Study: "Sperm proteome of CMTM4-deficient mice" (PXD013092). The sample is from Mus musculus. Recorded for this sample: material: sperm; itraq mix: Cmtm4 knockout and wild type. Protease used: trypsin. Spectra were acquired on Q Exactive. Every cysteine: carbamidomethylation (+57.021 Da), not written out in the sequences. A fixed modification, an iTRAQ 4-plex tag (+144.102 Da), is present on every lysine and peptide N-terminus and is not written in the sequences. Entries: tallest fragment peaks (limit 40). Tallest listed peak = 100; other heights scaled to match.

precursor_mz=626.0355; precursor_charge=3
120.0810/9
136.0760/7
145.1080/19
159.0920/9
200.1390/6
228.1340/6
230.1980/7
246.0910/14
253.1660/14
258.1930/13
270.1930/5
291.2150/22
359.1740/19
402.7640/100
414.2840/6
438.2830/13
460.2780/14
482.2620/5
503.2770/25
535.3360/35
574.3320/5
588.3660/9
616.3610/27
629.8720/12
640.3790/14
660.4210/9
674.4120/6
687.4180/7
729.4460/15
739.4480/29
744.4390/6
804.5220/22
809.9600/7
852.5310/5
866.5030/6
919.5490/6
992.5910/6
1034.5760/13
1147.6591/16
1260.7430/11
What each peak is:
291.22,y1 +K
438.28,y2 +F
535.34,y3 +P
804.52,y5 +IR
402.76,y5²⁺
919.55,y6 +D
460.28,y6²⁺
1034.58,y7 +D
1147.66,y8 +I
574.33,y8²⁺
1260.74,y9 +L
687.42,y10²⁺ +L
744.44,y11²⁺ +N
809.96,y12²⁺ +M
258.19,b1 +L
503.28,b3 +MN
616.36,b4 +L
729.45,b5 +L
674.41,y4-NH3
230.20,a1
588.37,a4
200.14,internal-NL-CO
228.13,internal-NL
246.09,internal-MN
270.19,internal-IR
359.17,internal-MNL
120.08,imm. F
145.11,whole tag
Potential peptides:
1. LMNLLIDDIRPFK (confidence 0.99)
Modifications: only the fixed ones; Theoretical neutral mass: 1875.0896 Da; Precursor error: -2.6 ppm; Explained intensity: 79%; Bonds covered: 11 of 12; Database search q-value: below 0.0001; From protein: Cilia- and flagella-associated protein 57 (Cfap57, Q9D180); Order not shown by the fragments: I9-R10